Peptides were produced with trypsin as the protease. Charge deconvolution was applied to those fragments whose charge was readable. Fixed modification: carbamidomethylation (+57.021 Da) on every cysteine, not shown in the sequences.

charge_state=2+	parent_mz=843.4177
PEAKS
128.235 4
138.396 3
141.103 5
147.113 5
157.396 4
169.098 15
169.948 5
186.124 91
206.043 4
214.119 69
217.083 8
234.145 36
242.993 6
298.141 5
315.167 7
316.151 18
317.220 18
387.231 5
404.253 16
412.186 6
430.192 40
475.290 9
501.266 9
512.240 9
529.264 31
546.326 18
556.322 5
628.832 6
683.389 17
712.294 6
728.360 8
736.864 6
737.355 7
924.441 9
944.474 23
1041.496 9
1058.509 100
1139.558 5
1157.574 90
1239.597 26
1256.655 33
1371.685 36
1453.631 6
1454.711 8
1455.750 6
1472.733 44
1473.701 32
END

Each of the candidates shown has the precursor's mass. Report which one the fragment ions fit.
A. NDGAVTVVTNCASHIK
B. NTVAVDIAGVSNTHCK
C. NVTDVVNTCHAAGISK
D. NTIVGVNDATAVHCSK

C, that is, NVTDVVNTCHAAGISK. How many b and y ions match? 1 for A, 3 for B, 18 for C and 2 for D.

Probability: 99%
Fragment matches: {"147.113": "y(1)", "186.124": "a(2)", "214.119": "b(2)", "217.083": "TD internal", "234.145": "y(2)", "298.141": "b(3)-NH3", "315.167": "b(3)", "316.151": "VTD internal", "387.231": "y(4)-NH3", "404.253": "y(4)", "412.186": "b(4)-H2O", "430.192": "b(4)", "475.290": "y(5)", "501.266": "a(5)", "512.240": "b(5)-NH3", "529.264": "b(5)", "546.326": "y(6)", "628.832": "y(12)²⁺", "683.389": "y(7)", "728.360": "y(14)-NH3²⁺", "736.864": "y(14)²⁺", "944.474": "y(9)", "1041.496": "y(10)-NH3", "1058.509": "y(10)", "1139.558": "y(11)-H2O", "1157.574": "y(11)", "1239.597": "y(12)-NH3", "1256.655": "y(12)", "1371.685": "y(13)", "1454.711": "y(14)-H2O", "1472.733": "y(14)"}